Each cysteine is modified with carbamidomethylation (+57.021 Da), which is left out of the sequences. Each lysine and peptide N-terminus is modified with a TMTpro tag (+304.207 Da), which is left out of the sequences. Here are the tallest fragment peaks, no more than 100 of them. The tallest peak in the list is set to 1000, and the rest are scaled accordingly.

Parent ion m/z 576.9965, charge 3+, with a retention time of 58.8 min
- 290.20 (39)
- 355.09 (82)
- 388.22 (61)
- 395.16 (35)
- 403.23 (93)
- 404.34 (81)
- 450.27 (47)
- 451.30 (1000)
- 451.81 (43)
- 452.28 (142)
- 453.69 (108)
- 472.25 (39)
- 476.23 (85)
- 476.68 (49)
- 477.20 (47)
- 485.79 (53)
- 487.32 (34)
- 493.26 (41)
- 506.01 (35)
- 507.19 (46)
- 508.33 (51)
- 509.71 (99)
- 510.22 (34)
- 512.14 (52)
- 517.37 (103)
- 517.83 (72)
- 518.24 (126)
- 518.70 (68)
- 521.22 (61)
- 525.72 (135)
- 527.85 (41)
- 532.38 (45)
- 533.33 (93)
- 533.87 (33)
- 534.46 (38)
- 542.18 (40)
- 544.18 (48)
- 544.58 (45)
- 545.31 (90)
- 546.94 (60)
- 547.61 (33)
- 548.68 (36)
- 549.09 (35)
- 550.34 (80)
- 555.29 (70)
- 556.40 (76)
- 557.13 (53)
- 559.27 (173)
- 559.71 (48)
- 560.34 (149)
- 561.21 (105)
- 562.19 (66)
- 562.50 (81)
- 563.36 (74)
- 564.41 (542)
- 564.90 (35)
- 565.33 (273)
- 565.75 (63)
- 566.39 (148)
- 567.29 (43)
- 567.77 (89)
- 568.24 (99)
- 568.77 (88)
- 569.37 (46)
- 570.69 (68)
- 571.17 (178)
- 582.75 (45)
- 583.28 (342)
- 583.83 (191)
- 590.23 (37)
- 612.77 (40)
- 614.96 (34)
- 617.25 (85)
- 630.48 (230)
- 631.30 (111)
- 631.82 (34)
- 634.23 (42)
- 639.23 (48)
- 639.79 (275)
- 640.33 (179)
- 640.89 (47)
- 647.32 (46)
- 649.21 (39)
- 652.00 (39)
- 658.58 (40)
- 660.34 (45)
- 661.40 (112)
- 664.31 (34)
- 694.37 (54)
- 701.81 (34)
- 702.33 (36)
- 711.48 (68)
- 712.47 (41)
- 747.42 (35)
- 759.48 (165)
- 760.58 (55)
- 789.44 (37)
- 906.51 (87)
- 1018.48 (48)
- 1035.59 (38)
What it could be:
- VEQQDNFLK: firm
Precursor mass error: -1.5 ppm | Intensity explained: 31% | Bonds covered: 6 of 8 | Protein's organism: Homo sapiens | Neutral mass: 1727.968 Da | Residues the ladder does not order: V1-E2, D5-N6
What each peak is:
| m/z | ion |
|---|---|
| 451.30 | y1 |
| 509.71 | b6²⁺ |
| 533.33 | b2 |
| 564.41 | y2 |
| 571.17 | precursor-H2O³⁺ |
| 583.28 | b7²⁺ |
| 639.79 | b8²⁺ |
| 661.40 | b3 |
| 711.48 | y3 |
| 789.44 | b4 |
| 1018.48 | b6 |

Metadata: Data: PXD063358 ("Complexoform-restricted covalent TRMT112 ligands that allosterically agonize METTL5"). Sample: Homo sapiens. Sample details: strain: Ramos; material: cells; extract: streptavidin enrichment of probe-labelled proteins (protein-directed ABPP); method: TMT multiplex, MS3, Orbitrap; multiplexed conditions: DMSO or competitors FWG-1A, FWG-1B, FWG-2A, FWG-2B (50 µM, 3 h) followed by alkyne probes FWG-3A, FWG-3B, FWG-4A, FWG-4B (10 µM, 1 h); fraction: 06. Proteins were digested with trypsin. The data were collected using CID fragmentation. Fragments were measured at unit resolution, so match them within 0.5 m/z.